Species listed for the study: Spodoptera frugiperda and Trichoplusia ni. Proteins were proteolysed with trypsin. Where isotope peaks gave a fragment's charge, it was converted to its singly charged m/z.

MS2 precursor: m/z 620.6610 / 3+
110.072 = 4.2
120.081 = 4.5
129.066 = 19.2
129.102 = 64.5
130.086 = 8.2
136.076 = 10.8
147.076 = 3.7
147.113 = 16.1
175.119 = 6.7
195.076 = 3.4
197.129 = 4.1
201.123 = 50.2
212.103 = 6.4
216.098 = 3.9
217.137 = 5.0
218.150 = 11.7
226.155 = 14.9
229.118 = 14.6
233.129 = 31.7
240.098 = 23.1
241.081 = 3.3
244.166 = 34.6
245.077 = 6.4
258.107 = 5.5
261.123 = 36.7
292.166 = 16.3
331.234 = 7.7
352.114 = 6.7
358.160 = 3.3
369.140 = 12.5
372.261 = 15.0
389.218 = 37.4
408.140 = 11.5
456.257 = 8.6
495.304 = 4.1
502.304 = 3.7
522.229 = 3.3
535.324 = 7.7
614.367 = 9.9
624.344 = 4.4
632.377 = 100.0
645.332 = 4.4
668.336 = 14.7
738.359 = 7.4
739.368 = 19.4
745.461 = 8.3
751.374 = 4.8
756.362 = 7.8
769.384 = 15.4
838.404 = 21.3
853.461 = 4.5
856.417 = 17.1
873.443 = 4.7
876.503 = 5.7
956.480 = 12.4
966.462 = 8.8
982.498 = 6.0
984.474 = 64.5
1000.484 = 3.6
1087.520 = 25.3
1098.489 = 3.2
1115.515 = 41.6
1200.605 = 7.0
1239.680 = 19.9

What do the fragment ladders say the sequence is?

The uncharged mass of the precursor at m/z 620.6610 (3+) is 1858.961 Da.

y ladder, starting at 19.018 for water plus a proton, read from the C-terminus:
y1 147.113: +128.095 = K
y2 244.166: +97.053 = P
y3 372.261: +128.095 = K
y4 535.324: +163.063 = Y
y5 632.377: +97.053 = P
y6 745.461: +113.084 = L/I
y7 876.503: +131.042 = M
Remainder from the last y ion to MH+: 983.47 = a gap of unknown composition

Stepping through the b ions from the N-terminus, beginning from a proton (1.007):
b2 229.118: +228.111 = a gap that may be D + L/I, or E + V, or M + P (this step gives no order)
b4 456.257: +227.139 = a gap that may be A + R, or L/I + N, or Q + V (this step gives no order)
b6 668.336: +212.079 = a gap that may be D + P (this step gives no order)
b7 769.384: +101.048 = T
b8 856.417: +87.033 = S
b9 984.474: +128.057 = Q
b10 1115.515: +131.041 = M

So far the sequence reads (228.111 Da)(227.139 Da)(212.079 Da)TSQMLPYKPK, with masses in place of the unread parts. L stands for leucine or isoleucine, which have the same mass.

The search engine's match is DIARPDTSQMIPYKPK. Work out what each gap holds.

228.111 Da is DI, whose residues add up to 228.111.
227.139 Da is AR, whose residues add up to 227.138.
212.079 Da is PD, whose residues add up to 212.080.
Whole peptide: calculated 1858.961 Da, measured 1858.961.

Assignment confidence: confident
Matched peaks: 147.113 = y1 +K | 244.166 = y2 +P | 372.261 = y3 +K | 535.324 = y4 +Y | 632.377 = y5 +P | 745.461 = y6 +I | 876.503 = y7 +M | 229.118 = b2 +DI | 456.257 = b4 +AR | 668.336 = b6 +PD | 769.384 = b7 +T | 856.417 = b8 +S | 984.474 = b9 +Q | 1115.515 = b10 +M | 129.102 = y1-H2O | 130.086 = y1-NH3 | 226.155 = y2-H2O | 645.332 = y11-H2O(2+) | 751.374 = b7-H2O | 838.404 = b8-H2O | 966.462 = b9-H2O | 1098.489 = b10-NH3 | 201.123 = a2 | 956.480 = a9 | 1087.520 = a10 | 216.098 = int(SQ) | 233.129 = int(PY-CO) | 261.123 = int(PY) | 292.166 = int(YK) | 389.218 = int(PYK) | 502.304 = int(IPYK) | 136.076 = immonium Y